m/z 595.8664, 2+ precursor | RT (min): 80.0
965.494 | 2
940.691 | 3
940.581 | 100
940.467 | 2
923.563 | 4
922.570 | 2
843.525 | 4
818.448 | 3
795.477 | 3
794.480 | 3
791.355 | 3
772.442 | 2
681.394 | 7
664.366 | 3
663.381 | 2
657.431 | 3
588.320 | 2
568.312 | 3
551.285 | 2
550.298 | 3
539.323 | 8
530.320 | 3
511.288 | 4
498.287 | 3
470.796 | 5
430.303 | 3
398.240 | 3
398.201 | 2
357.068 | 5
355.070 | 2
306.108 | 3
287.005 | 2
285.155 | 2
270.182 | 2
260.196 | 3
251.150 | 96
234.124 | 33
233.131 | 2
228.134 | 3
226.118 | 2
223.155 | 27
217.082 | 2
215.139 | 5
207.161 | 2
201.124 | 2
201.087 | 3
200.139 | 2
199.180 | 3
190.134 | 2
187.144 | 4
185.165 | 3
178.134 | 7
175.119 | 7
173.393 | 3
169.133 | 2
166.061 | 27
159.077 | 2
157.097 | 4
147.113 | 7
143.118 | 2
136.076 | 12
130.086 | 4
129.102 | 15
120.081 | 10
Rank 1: LHPSVNLGIIK, 0.70; LHPSVNIGIIK, 0.25
Fragment assignments (best match): y1-H2O at 129.102, y1-NH3 at 130.086, y1 at 147.113, int(NL-CO) at 200.139, a2 at 223.155, int(NL) at 228.134, b2 at 251.150, y2 at 260.196, int(NLG) at 285.155, int(PSVN) at 398.201, int(NLGI) at 398.240, y4 at 430.303, y9++ at 470.796, int(PSVNL) at 511.288, y10-H2O++ at 530.320, y10++ at 539.323, int(PSVNLG) at 568.312, y6 at 657.431, b8 at 818.448, y8 at 843.525, y9-H2O at 922.570, y9-NH3 at 923.563, y9 at 940.581

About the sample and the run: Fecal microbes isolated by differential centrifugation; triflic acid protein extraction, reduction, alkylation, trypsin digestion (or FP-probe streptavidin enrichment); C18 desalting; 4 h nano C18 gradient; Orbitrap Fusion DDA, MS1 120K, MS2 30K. Recorded for this sample: organism: human gut microbiota; material: fecal microbes (stool). Digestion: trypsin. Acquisition details: instrument Orbitrap Fusion, fragmentation HCD.